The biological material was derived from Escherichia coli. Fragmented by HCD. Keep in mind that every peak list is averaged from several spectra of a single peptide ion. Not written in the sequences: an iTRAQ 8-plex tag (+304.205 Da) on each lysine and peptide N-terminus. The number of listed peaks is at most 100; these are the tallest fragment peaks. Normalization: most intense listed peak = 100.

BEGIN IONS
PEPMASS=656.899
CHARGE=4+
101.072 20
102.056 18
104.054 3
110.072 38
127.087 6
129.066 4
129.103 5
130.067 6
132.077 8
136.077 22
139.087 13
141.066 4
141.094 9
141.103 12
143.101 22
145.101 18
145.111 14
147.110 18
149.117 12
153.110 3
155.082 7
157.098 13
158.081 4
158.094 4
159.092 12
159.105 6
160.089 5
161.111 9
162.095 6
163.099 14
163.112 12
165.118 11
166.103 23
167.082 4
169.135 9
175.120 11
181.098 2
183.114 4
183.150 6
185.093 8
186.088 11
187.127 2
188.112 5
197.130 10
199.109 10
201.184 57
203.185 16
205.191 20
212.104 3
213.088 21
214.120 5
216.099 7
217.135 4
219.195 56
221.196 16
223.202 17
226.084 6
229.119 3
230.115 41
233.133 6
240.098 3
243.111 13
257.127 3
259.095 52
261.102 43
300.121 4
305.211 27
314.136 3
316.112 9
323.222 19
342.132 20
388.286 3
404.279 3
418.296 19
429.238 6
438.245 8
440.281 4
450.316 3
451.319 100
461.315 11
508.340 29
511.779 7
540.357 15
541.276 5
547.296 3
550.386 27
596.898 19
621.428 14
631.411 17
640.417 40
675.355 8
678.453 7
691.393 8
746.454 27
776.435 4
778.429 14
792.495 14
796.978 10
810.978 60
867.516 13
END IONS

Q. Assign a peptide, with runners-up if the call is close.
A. KALTGLSPDEIVNQVK
Probability: 0.99

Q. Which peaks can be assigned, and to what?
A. 451.32 -> y1, 810.98 -> b10++, 640.42 -> b7++, 305.21 -> tag ion, 746.45 -> b9++, 550.39 -> y2, 101.07 -> Q immonium, 342.13 -> int(PDE), 596.90 -> b6++, 102.06 -> E immonium, 631.41 -> b7-H2O++, 540.36 -> b5++, 792.50 -> y4, 867.52 -> b11++, 461.32 -> b3++, 678.45 -> y3, 300.12 -> int(SPD)

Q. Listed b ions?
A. b3, b5, b6, b7, b9, b10 and b11.

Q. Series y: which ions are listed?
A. y1, y2, y3 and y4.

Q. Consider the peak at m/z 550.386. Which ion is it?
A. m/z 550.386 is y2: the last 2 residues (VK), charge 1+.

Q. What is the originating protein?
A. NADH-quinone oxidoreductase subunit F (nuoF, P31979), residues 40 to 55.